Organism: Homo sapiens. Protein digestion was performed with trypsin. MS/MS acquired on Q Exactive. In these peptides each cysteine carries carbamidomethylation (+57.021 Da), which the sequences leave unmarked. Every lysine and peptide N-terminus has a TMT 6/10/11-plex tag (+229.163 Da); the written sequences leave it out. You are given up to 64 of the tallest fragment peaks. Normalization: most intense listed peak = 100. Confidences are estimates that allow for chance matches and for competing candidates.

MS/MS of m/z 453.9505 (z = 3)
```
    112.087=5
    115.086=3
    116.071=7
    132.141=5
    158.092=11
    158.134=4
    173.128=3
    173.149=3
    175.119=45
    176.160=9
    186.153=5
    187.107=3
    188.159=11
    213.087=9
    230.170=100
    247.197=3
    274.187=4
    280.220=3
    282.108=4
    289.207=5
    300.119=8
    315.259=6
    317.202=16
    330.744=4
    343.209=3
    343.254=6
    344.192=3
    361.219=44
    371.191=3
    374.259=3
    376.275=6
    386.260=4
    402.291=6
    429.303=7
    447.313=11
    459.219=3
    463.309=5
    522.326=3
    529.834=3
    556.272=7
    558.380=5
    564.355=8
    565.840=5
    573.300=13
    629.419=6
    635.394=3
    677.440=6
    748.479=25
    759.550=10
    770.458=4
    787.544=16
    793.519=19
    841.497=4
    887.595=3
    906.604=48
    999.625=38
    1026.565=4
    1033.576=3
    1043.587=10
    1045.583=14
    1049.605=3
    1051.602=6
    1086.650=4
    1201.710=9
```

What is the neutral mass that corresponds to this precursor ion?
Neutral mass: 1358.830 Da; formula: (m/z − 1.00728) × 3.

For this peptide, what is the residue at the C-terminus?
The residue is arginine (R).

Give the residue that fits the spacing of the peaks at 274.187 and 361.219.
Observed 87.032, residue mass 87.032, matched to serine (S).

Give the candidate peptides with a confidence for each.
- SLKPDSVR - 99%

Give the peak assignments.
R-NH3 immonium	112.087
y1-NH3	158.092
y1	175.119
tag ion	230.170
y2	274.187
internal-PDS-H2O	282.108
a1	289.207
internal-PDS	300.119
b1	317.202
y3-H2O	343.209
y3-NH3	344.192
y3	361.219
a2	402.291
y4-NH3	459.219
y7++	522.326
y5-NH3	556.272
y5	573.300
a3	759.550
b3	787.544
b5	999.625
b6	1086.650

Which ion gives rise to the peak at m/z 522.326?
It is y7++ at m/z 522.326: the last 7 residues (LKPDSVR), charge 2+.

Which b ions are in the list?
b1, b3, b5 and b6.